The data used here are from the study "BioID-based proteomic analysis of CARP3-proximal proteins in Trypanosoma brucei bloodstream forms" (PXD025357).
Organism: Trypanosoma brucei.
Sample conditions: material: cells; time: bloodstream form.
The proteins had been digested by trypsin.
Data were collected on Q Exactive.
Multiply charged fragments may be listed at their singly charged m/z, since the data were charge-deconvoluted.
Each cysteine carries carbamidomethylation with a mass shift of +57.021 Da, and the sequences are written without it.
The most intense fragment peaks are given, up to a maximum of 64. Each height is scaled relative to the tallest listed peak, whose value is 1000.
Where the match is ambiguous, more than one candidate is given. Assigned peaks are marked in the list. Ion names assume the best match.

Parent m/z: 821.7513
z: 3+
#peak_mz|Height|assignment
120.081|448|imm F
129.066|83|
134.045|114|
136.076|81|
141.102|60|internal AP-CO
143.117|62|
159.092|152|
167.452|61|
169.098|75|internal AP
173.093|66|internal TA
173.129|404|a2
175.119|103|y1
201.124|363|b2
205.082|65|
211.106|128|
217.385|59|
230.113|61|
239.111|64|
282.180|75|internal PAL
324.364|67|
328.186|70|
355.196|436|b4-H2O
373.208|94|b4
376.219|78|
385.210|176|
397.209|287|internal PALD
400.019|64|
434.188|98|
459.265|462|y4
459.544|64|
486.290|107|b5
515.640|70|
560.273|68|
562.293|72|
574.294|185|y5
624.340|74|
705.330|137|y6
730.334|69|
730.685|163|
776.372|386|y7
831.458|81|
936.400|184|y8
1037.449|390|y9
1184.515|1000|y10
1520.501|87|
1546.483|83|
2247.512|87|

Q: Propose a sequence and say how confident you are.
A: TVTAIVAPALDQVFTCAMDGNIR, probability 99%

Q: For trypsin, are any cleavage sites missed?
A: It has none.

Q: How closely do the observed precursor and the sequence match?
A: With a calculated m/z of 821.7505, the error comes to +0.9 ppm.